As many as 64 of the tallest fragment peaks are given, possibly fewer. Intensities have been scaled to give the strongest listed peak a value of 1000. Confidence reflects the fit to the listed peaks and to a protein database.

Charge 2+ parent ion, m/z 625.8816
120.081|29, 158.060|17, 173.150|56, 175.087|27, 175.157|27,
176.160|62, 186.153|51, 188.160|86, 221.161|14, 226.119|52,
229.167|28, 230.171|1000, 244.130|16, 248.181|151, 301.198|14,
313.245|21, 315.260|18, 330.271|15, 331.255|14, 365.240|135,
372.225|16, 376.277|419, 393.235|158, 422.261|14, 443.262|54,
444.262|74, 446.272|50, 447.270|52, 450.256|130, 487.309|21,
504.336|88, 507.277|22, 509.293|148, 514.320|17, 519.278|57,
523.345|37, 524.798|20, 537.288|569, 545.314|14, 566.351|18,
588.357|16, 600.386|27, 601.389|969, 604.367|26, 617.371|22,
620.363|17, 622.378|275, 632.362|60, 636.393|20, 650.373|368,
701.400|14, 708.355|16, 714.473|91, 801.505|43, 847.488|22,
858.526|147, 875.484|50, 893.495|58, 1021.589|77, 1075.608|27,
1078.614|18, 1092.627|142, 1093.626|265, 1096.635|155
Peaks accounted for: 376.277 is y1, 504.336 is y2, 601.389 is y3, 714.473 is y4, 801.505 is y5, 858.526 is y6, 393.235 is b1, 450.256 is b2, 537.288 is b3, 650.373 is b4, 875.484 is b6, 487.309 is y2-17, 519.278 is b3-18, 632.362 is b4-18, 365.240 is a1, 422.261 is a2, 509.293 is a3, 622.378 is a4, 847.488 is a6, 617.371 is p-17(2+), 226.119 is PQ internal, 230.171 is tag ion
ID: [+229.1629]-YGSLPQK[+229.1629], 0.99
PTMs: a TMT 6/10/11-plex tag on the N-terminus and a TMT 6/10/11-plex tag on K7
Chemical formula: C52[13C]8H97N11[15N]2O15
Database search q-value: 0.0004
Termini: one end was not made by the enzyme
Order taken from the database: none

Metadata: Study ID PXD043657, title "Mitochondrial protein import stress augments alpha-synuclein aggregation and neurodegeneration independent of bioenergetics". Organism: Mus musculus. Conditions of this sample: material: spinal cord, Triton X-100 insoluble fraction; extract: 0.5% Triton X-100 insoluble fraction. Protein digestion was performed with trypsin. The mass spectrometer was Orbitrap Fusion Lumos.